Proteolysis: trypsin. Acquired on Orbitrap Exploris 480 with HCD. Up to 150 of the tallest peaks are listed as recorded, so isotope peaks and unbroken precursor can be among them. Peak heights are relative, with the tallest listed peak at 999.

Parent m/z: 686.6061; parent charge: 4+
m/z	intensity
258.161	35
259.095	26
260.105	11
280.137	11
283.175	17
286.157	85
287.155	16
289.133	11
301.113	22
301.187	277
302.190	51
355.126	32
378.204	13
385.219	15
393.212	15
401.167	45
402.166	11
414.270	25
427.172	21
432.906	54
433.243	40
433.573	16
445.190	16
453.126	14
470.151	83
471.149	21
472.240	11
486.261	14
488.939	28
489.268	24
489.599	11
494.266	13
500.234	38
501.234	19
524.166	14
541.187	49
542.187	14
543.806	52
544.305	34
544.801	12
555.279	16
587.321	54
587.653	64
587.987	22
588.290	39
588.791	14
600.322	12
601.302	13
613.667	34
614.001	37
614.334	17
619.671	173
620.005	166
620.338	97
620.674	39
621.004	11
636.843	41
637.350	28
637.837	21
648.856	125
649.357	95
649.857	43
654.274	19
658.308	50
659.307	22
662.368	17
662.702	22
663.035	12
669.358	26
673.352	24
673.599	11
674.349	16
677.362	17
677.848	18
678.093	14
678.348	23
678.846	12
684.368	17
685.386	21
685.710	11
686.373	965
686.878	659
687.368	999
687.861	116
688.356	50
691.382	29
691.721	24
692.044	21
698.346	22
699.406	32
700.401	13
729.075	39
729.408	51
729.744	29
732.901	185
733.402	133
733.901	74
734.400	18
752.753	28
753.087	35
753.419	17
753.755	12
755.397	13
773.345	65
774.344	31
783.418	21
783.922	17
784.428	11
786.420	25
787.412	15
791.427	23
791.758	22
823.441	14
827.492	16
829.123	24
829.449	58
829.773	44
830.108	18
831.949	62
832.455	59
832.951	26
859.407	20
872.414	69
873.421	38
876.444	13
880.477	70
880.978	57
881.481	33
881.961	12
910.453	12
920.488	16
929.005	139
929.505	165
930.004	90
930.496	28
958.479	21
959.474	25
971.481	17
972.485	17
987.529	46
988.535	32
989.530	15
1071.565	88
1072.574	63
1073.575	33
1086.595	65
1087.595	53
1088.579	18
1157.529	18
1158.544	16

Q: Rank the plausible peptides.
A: EENDALSKPPPTPAPALGREPVSQSR
Confidence: 99%

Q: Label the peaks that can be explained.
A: 600.322 [y11++], 648.856 [y12++], 432.906 [y12+++], 684.368 [y13++], 732.901 [y14++], 488.939 [y14+++], 783.418 [y15++], 831.949 [y16++], 880.477 [y17++], 587.321 [y17+++], 929.005 [y18++], 619.671 [y18+++], 662.368 [y19+++], 691.382 [y20+++], 729.075 [y21+++], 752.753 [y22+++], 259.095 [b2], 823.441 [y16-NH3++], 920.488 [y18-NH3++], 355.126 [b3-H2O], 470.151 [b4-H2O], 541.187 [b5-H2O], 654.274 [b6-H2O], 301.113 [int NDA], 393.212 [int PPPT], 433.243 [y12+++ isotope], 433.573 [y12+++ 2nd isotope], 542.187 [b5-H2O isotope], 587.653 [y17+++ isotope], 587.987 [y17+++ 2nd isotope], 620.005 [y18+++ isotope], 620.338 [y18+++ 2nd isotope], 620.674 [y18+++ 3rd isotope], 649.357 [y12++ isotope], 649.857 [y12++ 2nd isotope], 662.702 [y19+++ isotope], 663.035 [y19+++ 2nd isotope], 691.721 [y20+++ isotope], 729.408 [y21+++ isotope], 729.744 [y21+++ 2nd isotope], 733.402 [y14++ isotope], 733.901 [y14++ 2nd isotope], 734.400 [y14++ 3rd isotope], 753.087 [y22+++ isotope], 753.419 [y22+++ 2nd isotope], 753.755 [y22+++ 3rd isotope], 783.922 [y15++ isotope], 784.428 [y15++ 2nd isotope], 832.455 [y16++ isotope], 832.951 [y16++ 2nd isotope], 880.978 [y17++ isotope], 881.481 [y17++ 2nd isotope], 929.505 [y18++ isotope], 930.004 [y18++ 2nd isotope]
Probably mixed in: VWVC[Carbamidomethyl]KGEVLPGK (2+), giving 286.157 [b2], 301.187 [y3], 414.270 [y4], 673.352 [b5], 699.406 [y7], 958.479 [b8], 987.529 [y9], 1071.565 [b9], 1086.595 [y10]